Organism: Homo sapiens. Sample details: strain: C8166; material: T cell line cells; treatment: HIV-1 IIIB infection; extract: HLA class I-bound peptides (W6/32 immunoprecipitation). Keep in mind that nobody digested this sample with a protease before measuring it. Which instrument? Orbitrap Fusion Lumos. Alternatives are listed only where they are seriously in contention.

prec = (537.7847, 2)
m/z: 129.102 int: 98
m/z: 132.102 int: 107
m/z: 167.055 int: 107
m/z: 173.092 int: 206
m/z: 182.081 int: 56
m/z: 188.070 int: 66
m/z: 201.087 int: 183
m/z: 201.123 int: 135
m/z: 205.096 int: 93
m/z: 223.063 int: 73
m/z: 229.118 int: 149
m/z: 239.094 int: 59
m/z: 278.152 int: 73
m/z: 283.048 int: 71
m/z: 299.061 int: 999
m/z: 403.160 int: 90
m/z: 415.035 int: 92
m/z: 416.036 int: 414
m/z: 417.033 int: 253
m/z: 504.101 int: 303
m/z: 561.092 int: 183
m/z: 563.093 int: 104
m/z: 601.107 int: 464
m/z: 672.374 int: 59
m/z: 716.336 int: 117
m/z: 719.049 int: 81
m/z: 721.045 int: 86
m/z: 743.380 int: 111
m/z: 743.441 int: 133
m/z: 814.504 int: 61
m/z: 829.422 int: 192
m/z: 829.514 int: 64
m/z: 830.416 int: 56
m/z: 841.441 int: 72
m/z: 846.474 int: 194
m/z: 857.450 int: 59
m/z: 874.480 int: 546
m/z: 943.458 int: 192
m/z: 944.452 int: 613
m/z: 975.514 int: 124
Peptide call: AEMLRDLNL - secure
Mass error: +0.9 ppm
Intensity explained: 26%
Bonds covered: 5 of 8
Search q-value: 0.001
Taxon: Homo sapiens
Observed mass: 1073.555 Da
Order taken from the database: A1-E2, L4-D6
Ions assigned:
874.480,y7
173.092,a2
829.422,b7
943.458,b8
201.087,b2
229.118,y2-NH3
743.441,y6
716.336,b6
132.102,y1
857.450,y7-NH3